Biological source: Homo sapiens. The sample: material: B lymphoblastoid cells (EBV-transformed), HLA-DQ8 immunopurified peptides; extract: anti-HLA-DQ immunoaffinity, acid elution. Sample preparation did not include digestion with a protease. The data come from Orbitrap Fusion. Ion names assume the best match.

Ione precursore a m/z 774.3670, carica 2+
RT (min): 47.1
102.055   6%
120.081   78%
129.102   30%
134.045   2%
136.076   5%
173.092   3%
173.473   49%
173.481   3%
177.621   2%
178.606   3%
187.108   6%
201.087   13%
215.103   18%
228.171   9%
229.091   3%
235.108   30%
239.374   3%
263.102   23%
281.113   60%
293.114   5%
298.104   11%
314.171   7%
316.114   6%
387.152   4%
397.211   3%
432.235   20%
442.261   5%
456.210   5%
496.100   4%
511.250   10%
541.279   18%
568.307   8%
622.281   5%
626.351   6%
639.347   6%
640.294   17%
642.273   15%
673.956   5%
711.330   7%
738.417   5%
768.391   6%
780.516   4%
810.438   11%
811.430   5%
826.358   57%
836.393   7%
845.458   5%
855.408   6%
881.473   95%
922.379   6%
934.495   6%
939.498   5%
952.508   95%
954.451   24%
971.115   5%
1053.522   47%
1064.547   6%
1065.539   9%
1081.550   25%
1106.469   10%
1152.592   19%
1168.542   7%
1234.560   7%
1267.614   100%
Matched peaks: 134.045 [y1 +D] | 281.113 [y2 +F] | 922.379 [y9] | 1106.469 [y11 +PS] | 1234.560 [y12 +K] | 215.103 [b2 +VD] | 314.171 [b3 +V] | 626.351 [b6 +KPS] | 810.438 [b8 +PS] | 881.473 [b9 +A] | 952.508 [b10 +A] | 1081.550 [b11 +E] | 541.279 [b11^2] | 1152.592 [b12 +A] | 1267.614 [b13 +D] | 263.102 [y2-H2O] | 397.211 [b8-NH3^2] | 432.235 [b9-H2O^2] | 934.495 [b10-H2O] | 187.108 [a2] | 173.092 [int AE-CO] | 201.087 [int AE] | 228.171 [int VK] | 298.104 [int EAD-H2O] | 316.114 [int EAD] | 387.152 [int AEAD] | 456.210 [int PSAAE] | 511.250 [int PSPSAA] | 102.055 [imm E] | 120.081 [imm F]
Sequences that fit: {"VDVKPSPSAAEADFD": "99%"}
Molecular formula: C67H102N16O26 | Theoretical neutral mass: 1546.7151 Da | Error: +2.8 ppm | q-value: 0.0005 | From protein: Tax1-binding protein 1 (TAX1BP1, Q86VP1) | Position in protein: 503-517 | Measured neutral mass: 1546.719 Da